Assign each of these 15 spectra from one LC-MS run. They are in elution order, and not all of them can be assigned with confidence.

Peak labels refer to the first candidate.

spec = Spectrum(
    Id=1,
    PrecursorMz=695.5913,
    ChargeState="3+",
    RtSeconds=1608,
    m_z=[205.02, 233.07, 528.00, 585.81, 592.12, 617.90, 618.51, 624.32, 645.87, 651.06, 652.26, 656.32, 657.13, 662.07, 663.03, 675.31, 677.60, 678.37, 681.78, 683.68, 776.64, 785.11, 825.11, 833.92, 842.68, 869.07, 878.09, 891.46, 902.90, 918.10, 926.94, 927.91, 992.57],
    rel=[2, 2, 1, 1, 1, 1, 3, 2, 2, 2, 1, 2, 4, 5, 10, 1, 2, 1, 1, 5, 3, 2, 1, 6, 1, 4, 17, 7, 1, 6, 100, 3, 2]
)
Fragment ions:
- 926.94: y15++
- 878.09: y15-H3PO4++
- 663.03: p-H3PO4+++
- 833.92: y13++
- 618.51: y15+++
- 776.64: y12++
- 992.57: y16++
- 233.07: b2
- 677.60: b12-H3PO4++
Possible sequences:
- TMADNS[Phospho]SDEYEEDNKEK	low, 55%
- TMADNSS[Phospho]DEYEEDNKEK	low, 45%
Precursor neutral mass: 2083.752 Da

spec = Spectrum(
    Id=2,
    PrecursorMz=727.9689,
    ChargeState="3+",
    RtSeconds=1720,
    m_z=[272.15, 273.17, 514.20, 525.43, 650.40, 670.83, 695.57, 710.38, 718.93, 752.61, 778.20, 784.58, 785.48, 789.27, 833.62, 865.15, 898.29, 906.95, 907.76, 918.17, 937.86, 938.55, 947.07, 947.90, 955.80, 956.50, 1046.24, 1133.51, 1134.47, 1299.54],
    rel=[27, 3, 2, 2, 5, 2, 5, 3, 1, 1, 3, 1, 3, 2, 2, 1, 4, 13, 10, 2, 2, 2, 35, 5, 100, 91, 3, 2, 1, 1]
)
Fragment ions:
- 955.80: b17++
- 947.07: b17-H2O++
- 272.15: y2
- 906.95: b17-H3PO4++
- 695.57: p-H3PO4+++
- 650.40: b12-H3PO4++
- 898.29: b16++
- 1046.24: b9
- 525.43: y9++
- 1133.51: b10
- 789.27: b7
- 1299.54: b12-H3PO4
- 1134.47: b10 M+1
Possible sequences:
- MPTQSDEEKSPS[Phospho]PTAEDPR	moderate, 75%
- MPTQSDEEKS[Phospho]PSPTAEDPR	very low, 15%
- another sequence or form	very low, 10%
Precursor neutral mass: 2180.885 Da

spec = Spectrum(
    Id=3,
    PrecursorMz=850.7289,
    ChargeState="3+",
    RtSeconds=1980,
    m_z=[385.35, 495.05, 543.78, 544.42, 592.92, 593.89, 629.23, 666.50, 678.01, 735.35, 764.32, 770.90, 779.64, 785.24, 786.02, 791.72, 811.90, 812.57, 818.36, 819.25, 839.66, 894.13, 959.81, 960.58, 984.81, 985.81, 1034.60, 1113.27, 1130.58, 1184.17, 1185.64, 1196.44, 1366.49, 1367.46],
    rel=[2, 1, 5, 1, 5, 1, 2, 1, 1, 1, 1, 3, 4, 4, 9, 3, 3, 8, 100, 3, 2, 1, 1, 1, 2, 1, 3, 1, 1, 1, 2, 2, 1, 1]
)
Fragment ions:
- 818.36: p-H3PO4+++
- 592.92: y9++
- 543.78: y9-H3PO4++
- 785.24: b7
- 1034.60: b19-H3PO4++
- 1196.44: b11
Possible sequences:
- VQEQGDQKAPDAVPS[Phospho]RPTT[Phospho]PLR	moderate, 80%
- VQEQGDQKAPDAVPS[Phospho]RPT[Phospho]TPLR	very low, 15%
Precursor neutral mass: 2549.165 Da

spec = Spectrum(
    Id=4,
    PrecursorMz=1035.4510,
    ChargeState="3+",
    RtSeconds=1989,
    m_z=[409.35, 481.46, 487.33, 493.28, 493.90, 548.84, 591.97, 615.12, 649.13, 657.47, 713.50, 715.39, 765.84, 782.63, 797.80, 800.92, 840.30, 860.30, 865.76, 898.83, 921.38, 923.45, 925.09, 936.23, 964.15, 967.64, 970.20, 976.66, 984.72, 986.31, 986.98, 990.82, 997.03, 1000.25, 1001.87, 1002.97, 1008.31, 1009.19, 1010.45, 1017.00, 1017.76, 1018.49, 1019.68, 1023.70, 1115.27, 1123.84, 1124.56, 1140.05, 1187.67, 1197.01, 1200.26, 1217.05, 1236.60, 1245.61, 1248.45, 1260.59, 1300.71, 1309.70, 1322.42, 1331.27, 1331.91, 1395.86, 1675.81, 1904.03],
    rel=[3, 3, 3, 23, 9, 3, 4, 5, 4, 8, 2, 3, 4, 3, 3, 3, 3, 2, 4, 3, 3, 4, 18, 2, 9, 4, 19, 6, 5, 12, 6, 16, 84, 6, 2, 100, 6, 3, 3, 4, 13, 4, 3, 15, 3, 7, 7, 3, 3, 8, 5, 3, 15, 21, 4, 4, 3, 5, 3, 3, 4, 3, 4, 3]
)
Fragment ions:
- 1002.97: p-H3PO4+++
- 493.28: y9++
- 1245.61: y23++
- 925.09: y16++
- 1236.60: y23-H2O++
- 1197.01: y23-H3PO4++
- 657.47: y12++
- 615.12: b6
- 1309.70: b25++
- 967.64: y9-H2O
- 1331.91: y25++
- 1260.59: b25-H3PO4++
- 840.30: b9-H2O
- 487.33: y4
- 409.35: y7++
- 1217.05: y22++
Possible sequences:
- ALEEGDGSVSGSS[Phospho]PRS[Phospho]DISQPASQDGVRR	moderate, 80%
- ALEEGDGSVSGSS[Phospho]PRSDIS[Phospho]QPASQDGVRR	very low, 10%
Precursor neutral mass: 3103.331 Da

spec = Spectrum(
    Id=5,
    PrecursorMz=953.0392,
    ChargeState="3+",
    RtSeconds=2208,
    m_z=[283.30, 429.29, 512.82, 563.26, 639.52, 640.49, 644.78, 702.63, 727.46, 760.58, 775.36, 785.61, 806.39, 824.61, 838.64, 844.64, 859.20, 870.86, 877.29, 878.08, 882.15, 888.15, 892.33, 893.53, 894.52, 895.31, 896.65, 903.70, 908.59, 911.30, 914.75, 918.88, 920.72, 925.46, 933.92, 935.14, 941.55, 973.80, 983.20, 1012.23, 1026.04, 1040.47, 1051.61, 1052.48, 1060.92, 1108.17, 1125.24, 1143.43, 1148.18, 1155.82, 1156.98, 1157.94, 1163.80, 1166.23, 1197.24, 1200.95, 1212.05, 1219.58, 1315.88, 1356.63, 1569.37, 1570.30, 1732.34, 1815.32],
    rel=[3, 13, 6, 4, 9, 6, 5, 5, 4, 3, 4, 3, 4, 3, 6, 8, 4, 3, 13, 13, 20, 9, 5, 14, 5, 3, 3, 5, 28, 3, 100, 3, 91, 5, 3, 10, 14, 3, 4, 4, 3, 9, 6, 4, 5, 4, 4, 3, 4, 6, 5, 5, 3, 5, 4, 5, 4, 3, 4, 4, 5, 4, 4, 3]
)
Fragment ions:
- 920.72: p-H3PO4+++
- 908.59: b15-H2O++
- 893.53: y8
- 429.29: y4
- 877.29: y22+++
- 639.52: y6
- 888.15: y15++
- 1040.47: y17++
- 512.82: y9++
- 1569.37: b13
- 702.63: y12++
- 1166.23: b20-H3PO4++
- 1060.92: b18-H3PO4++
- 894.52: y8 M+1
- 806.39: y7
- 563.26: y10++
- 1570.30: b13 M+1
- 933.92: b16-H3PO4++
- 1163.80: y19++
Possible sequences:
- LDSSEMDHS[Phospho]ENEDYTMSS[Phospho]PLPGKK	low, 50%
- LDS[Phospho]SEMDHSENEDYTMSS[Phospho]PLPGKK	very low, 20%
- LDSS[Phospho]EMDHSENEDYTMSS[Phospho]PLPGKK	very low, 20%
Precursor neutral mass: 2856.096 Da

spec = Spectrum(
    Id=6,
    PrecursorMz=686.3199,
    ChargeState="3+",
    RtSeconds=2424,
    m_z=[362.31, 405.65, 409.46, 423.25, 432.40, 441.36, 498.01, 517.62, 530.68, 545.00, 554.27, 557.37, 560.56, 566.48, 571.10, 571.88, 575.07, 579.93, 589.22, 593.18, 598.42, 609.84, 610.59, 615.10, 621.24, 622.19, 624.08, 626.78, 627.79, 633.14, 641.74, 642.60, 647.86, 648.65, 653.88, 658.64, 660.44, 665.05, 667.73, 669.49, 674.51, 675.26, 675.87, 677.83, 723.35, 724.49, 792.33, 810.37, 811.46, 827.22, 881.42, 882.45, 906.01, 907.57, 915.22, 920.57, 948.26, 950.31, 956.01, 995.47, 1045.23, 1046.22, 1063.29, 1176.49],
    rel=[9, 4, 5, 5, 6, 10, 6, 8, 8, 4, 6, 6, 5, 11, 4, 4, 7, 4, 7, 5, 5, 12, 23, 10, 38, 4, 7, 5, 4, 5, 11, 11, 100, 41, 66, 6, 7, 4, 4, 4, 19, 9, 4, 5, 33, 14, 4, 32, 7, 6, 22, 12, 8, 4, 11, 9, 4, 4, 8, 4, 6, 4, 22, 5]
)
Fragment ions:
- 647.86: y18+++
- 653.88: p-H3PO4+++
- 723.35: y7
- 810.37: y8
- 610.59: y17+++
- 881.42: y9
- 1063.29: b9
- 724.49: y7 M+1
- 882.45: y9 M+1
- 915.22: y17++
- 641.74: y13++
- 615.10: b11-H2O++
- 441.36: y9++
- 362.31: y7++
- 920.57: b17++
- 956.01: b18++
- 811.46: y8 M+1
- 554.27: y11++
- 1176.49: b10
- 675.87: y14-H3PO4++
- 950.31: b8
- 792.33: y8-H2O
Possible sequences:
- DLGRS[Phospho]S[Phospho]SSLLASPSHIAAK	very low, 35%
- DLGRS[Phospho]SS[Phospho]SLLASPSHIAAK	very low, 30%
- DLGRSS[Phospho]S[Phospho]SLLASPSHIAAK	very low, 15%
- DLGRS[Phospho]SSS[Phospho]LLASPSHIAAK	very low, 10%
Precursor neutral mass: 2055.938 Da

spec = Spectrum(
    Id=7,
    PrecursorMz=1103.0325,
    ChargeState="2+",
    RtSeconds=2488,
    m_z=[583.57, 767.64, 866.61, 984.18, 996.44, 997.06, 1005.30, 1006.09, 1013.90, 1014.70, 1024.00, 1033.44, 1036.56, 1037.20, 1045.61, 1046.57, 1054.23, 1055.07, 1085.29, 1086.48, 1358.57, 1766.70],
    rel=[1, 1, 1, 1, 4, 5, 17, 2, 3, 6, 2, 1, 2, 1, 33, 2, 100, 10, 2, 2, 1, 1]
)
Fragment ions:
- 1054.23: p-H3PO4++
- 1045.61: y18++
- 996.44: y18-H3PO4++
- 1036.56: y18-H2O++
- 767.64: y7
- 866.61: y8
- 583.57: y5
Possible sequences:
- DRS[Phospho]PS[Phospho]PLRGNVVPSPLPTR	moderate, 70%
- DRS[Phospho]PSPLRGNVVPS[Phospho]PLPTR	very low, 10%
- DRSPS[Phospho]PLRGNVVPS[Phospho]PLPTR	very low, 5%
Precursor neutral mass: 2204.050 Da

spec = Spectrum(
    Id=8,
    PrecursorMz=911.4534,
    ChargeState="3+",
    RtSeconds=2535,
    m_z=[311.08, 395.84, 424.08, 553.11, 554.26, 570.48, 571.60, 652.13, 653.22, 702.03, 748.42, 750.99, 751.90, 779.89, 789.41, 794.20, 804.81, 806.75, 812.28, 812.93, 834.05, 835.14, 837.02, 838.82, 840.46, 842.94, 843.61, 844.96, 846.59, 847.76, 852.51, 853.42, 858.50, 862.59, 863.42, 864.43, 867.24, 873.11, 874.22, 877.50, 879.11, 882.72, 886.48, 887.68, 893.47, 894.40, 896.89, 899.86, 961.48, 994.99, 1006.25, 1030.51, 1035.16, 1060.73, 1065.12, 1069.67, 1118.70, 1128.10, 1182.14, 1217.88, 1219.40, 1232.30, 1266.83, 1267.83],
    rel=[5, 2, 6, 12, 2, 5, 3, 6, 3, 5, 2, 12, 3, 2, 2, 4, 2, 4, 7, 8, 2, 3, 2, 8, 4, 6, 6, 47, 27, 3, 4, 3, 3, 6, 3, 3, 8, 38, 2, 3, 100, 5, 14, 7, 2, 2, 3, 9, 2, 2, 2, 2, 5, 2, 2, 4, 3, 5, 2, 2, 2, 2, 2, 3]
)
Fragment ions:
- 879.11: p-H3PO4+++
- 844.96: y23+++
- 886.48: y16++
- 750.99: y13++
- 842.94: y15++
- 1035.16: y19++
- 702.03: y13-H3PO4++
- 1069.67: y20-H3PO4++
- 1118.70: y20++
- 961.48: b9
- 1030.51: b10-H2O
- 748.42: b15-H3PO4++
Possible sequences:
- LSPAKS[Phospho]PSLSPSPPS[Phospho]PIEKTPLGER	low, 50%
- LSPAKS[Phospho]PSLSPSPPSPIEKT[Phospho]PLGER	very low, 25%
- another sequence or form	very low, 25%
Precursor neutral mass: 2731.338 Da

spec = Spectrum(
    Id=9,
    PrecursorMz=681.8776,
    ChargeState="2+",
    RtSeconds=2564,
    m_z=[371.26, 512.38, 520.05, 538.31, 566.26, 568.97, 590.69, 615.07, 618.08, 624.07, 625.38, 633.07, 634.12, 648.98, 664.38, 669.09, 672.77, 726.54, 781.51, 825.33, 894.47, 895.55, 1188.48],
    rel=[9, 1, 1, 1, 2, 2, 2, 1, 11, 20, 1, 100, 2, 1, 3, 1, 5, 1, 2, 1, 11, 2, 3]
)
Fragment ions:
- 633.07: p-H3PO4++
- 894.47: b8-H3PO4
- 371.26: y3
- 672.77: p-H2O++
- 1188.48: b10
- 568.97: y9++
- 895.55: b8-H3PO4 M+1
- 538.31: y4
Possible sequences:
- LLLLERSS[Phospho]PVR	very high, 98%
Molecular formula: C57H104N17O19P; Theoretical neutral mass: 1361.7432 Da; Precursor mass error: -1.9 ppm; Bonds covered: 4 of 10; Precursor neutral mass: 1361.741 Da

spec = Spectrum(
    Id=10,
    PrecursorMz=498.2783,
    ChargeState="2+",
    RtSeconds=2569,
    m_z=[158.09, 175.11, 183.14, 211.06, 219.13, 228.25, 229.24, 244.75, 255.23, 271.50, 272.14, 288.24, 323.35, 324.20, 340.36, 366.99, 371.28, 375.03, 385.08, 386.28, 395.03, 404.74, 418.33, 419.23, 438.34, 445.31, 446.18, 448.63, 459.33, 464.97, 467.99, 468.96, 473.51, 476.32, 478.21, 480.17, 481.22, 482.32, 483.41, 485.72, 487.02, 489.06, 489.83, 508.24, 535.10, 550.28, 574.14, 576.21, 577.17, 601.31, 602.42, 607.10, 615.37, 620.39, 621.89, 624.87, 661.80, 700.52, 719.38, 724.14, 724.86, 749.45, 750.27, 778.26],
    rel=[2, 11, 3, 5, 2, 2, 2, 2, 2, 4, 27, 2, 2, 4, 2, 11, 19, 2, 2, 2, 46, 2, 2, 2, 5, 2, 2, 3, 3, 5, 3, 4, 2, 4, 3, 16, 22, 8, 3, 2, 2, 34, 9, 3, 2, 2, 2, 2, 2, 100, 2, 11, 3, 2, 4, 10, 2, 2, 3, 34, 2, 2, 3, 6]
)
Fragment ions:
- 601.31: y5
- 395.03: b4
- 724.14: b7
- 489.06: p-H2O++
- 272.14: y2
- 371.28: y3
- 607.10: b6-H2O
- 175.11: y1
- 478.21: b5-H2O
- 700.52: y6
- 255.23: y2-NH3
- 602.42: y5 M+1
Possible sequences:
- [Gln->pyro-Glu]-QLAVTEVPR	very high, 98%
Molecular formula: C44H74N12O14; Theoretical neutral mass: 994.5447 Da; Precursor mass error: -2.7 ppm; Bonds covered: 5 of 8; Precursor neutral mass: 994.542 Da

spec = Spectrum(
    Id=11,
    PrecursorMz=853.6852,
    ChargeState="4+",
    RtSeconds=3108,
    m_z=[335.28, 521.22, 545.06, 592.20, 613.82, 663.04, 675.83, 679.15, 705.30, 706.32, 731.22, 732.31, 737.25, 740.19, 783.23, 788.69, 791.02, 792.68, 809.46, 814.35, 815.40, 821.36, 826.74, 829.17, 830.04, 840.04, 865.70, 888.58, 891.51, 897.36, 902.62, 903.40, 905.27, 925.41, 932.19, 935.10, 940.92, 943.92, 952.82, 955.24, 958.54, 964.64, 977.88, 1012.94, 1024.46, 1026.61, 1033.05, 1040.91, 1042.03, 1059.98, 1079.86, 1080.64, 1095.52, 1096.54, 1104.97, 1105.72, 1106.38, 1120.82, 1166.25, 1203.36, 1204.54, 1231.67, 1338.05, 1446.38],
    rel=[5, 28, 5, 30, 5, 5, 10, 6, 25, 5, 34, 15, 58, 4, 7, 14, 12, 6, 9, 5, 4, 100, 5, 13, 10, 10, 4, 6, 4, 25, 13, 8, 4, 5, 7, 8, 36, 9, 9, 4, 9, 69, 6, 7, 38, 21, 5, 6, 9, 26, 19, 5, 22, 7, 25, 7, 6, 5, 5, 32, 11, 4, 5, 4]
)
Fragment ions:
- 964.64: y17++
- 737.25: y20+++
- 940.92: b27+++
- 731.22: y20-H2O+++
- 1203.36: b11
- 592.20: y4
- 521.22: y3
- 705.30: y5
- 1104.97: y20++
- 1026.61: b29+++
- 1079.86: b30+++
- 829.17: p-H3PO4++++
- 1204.54: b11 M+1
- 675.83: y18+++
- 840.04: b16-H2O++
- 809.46: b7
- 1012.94: y18++
- 792.68: b15++
- 335.28: y2
- 1033.05: y28+++
- 706.32: y5 M+1
- 1446.38: b28++
Possible sequences:
- DLSTS[Phospho]PKPSPIPSPVLGQKPNASQSLLAWC[Carbamidomethyl]R	low, 45%
- DLSTSPKPS[Phospho]PIPSPVLGQKPNASQSLLAWC[Carbamidomethyl]R	very low, 30%
- DLS[Phospho]TSPKPSPIPSPVLGQKPNASQSLLAWC[Carbamidomethyl]R	very low, 10%
- DLST[Phospho]SPKPSPIPSPVLGQKPNASQSLLAWC[Carbamidomethyl]R	very low, 5%
Precursor neutral mass: 3410.712 Da

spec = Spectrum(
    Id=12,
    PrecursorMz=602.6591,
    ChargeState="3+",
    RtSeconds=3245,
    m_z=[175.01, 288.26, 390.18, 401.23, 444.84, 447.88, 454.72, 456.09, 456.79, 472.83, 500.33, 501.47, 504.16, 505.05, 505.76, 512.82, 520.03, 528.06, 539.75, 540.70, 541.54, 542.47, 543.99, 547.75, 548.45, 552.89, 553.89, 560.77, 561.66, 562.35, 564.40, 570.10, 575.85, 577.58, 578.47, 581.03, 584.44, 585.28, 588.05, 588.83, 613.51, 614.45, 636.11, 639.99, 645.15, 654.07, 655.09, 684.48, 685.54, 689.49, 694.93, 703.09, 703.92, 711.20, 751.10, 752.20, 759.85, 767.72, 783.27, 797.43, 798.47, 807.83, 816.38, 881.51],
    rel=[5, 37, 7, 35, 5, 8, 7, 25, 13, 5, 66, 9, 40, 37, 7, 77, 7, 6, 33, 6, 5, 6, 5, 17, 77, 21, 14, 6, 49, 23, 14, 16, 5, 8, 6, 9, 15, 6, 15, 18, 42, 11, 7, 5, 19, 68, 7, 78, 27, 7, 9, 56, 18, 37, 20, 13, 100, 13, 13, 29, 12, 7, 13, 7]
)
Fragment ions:
- 759.85: b14++
- 684.48: y6
- 512.82: b10-H3PO4++
- 548.45: b11-H3PO4++
- 654.07: b12++
- 500.33: y4
- 703.09: b13++
- 561.66: b10++
- 613.51: y5
- 288.26: y2
- 711.20: b14-H3PO4++
- 401.23: y3
- 797.43: y7
- 685.54: y6 M+1
- 456.09: b9-H3PO4++
- 552.89: b10-H2O++
- 751.10: b14-H2O++
- 570.10: p-H3PO4+++
- 816.38: b15++
- 783.27: b8-H3PO4
- 767.72: b15-H3PO4++
- 798.47: y7 M+1
- 614.45: y5 M+1
- 501.47: y4 M+1
- 881.51: b8
- 528.06: y9++
- 175.01: y1
Possible sequences:
- GSRGS[Phospho]LNEQIALVLIR	low, 50%
- GS[Phospho]RGSLNEQIALVLIR	low, 45%
Precursor neutral mass: 1804.955 Da

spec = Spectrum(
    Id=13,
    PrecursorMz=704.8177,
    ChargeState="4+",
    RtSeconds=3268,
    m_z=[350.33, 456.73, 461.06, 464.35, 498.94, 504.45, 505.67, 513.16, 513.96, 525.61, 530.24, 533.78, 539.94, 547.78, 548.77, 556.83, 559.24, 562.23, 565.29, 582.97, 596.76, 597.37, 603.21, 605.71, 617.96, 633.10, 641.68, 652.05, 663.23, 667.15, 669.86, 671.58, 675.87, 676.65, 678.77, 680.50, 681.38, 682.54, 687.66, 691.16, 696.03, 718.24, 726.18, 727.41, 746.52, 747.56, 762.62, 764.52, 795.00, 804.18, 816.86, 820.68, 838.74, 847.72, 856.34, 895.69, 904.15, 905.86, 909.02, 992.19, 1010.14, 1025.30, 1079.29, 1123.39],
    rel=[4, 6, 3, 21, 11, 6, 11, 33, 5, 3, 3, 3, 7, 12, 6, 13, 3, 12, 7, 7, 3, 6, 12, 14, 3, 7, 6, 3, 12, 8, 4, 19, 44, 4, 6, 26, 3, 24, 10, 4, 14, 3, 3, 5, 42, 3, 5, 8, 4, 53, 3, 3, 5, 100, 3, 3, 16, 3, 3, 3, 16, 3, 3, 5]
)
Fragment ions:
- 847.72: y15++
- 804.18: y14++
- 746.52: y13++
- 513.16: b9-H3PO4++
- 680.50: p-H3PO4++++
- 682.54: y11++ or b12-H2O++
- 904.15: y16++
- 1010.14: b8
- 605.71: b10++
- 556.83: b10-H3PO4++
- 562.23: b9++
- 603.21: y16+++
- 663.23: b11++
- 505.67: b8++
- 456.73: b8-H3PO4++
- 1123.39: b9
- 1025.30: b9-H3PO4
Possible sequences:
- ARS[Phospho]MDS[Phospho]SDLSDGAVTLQEYLELKK	moderate, 65%
- ARS[Phospho]MDSS[Phospho]DLSDGAVTLQEYLELKK	very low, 20%
- ARSMDS[Phospho]S[Phospho]DLSDGAVTLQEYLELKK	very low, 15%
Precursor neutral mass: 2815.242 Da

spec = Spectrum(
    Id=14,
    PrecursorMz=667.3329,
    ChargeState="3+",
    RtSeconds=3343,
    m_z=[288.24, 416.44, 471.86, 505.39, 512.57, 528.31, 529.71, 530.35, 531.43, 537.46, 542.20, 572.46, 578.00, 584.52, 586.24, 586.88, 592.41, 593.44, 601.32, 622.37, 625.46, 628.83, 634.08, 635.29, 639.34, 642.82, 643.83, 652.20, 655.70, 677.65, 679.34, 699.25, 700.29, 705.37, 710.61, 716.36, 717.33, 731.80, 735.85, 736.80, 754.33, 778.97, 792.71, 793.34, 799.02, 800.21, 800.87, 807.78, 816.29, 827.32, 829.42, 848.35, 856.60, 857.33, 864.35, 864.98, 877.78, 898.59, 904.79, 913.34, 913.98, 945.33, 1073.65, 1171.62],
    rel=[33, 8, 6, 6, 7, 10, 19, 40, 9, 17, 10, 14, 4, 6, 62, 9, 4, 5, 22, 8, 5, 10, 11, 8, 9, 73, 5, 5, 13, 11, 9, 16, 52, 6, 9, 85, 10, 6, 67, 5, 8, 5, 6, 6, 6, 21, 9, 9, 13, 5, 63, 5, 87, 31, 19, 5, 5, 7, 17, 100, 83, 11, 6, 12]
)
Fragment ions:
- 913.34: b15++
- 856.60: b14++
- 716.36: y6
- 642.82: b10++
- 735.85: b12++
- 829.42: y7
- 586.24: b9++
- 700.29: b11++
- 530.35: y4
- 288.24: y2
- 601.32: y5
- 529.71: b8++
- 864.35: b15-H3PO4++
- 537.46: b9-H3PO4++
- 699.25: y6-NH3
- 816.29: b6
- 1171.62: b9
- 945.33: b7
- 528.31: y9++
- 717.33: y6 M+1
- 807.78: b14-H3PO4++
- 531.43: y4 M+1
- 471.86: y8++
- 793.34: b13++
- 1073.65: b9-H3PO4
Possible sequences:
- YSRS[Phospho]LEELLLDANQLR	low, 50%
- YS[Phospho]RSLEELLLDANQLR	low, 45%
Precursor neutral mass: 1998.977 Da

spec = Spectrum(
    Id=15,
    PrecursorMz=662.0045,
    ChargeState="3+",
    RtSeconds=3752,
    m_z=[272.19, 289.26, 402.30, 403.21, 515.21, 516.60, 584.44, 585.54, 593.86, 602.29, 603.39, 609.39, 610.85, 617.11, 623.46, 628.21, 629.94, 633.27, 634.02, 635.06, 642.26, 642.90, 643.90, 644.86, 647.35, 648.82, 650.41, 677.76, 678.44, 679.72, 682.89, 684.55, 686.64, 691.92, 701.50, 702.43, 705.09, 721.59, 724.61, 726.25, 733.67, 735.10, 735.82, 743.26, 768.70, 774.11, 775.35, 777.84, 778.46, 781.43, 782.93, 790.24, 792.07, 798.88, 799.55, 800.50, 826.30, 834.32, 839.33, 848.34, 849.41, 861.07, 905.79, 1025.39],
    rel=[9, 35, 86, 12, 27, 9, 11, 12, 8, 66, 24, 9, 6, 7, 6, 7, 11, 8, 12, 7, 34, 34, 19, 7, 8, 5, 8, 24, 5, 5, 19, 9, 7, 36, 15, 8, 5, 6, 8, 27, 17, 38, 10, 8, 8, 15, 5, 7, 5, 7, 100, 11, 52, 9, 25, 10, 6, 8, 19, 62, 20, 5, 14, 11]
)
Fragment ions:
- 782.93: b14-H2O++
- 402.30: y3
- 602.29: y5
- 848.34: b15++
- 792.07: b14++
- 735.10: b13++
- 691.92: b12++
- 289.26: y2
- 642.26: b11++
- 515.21: y4
- 799.55: b15-H3PO4++
- 603.39: y5 M+1
- 682.89: b12-H2O++
- 701.50: y6
- 905.79: b16++
- 403.21: y3 M+1
- 1025.39: b9
- 272.19: y2-NH3
- 609.39: b5
- 743.26: b14-H3PO4++
- 702.43: y6 M+1
- 686.64: b13-H3PO4++
- 678.44: b6-H2O
Possible sequences:
- KSS[Phospho]LISSLEEEVSILNR	low, 40%
- KS[Phospho]SLISSLEEEVSILNR	low, 40%
- KSSLIS[Phospho]SLEEEVSILNR	very low, 15%
Precursor neutral mass: 1982.992 Da

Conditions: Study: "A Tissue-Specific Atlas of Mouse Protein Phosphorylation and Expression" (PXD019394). The analysed material came from Mus musculus. The protease used was trypsin. The peptide ions were fragmented by CID; the mass spectrometer was LTQ Orbitrap. Expect fragment mass errors of up to 0.5 m/z.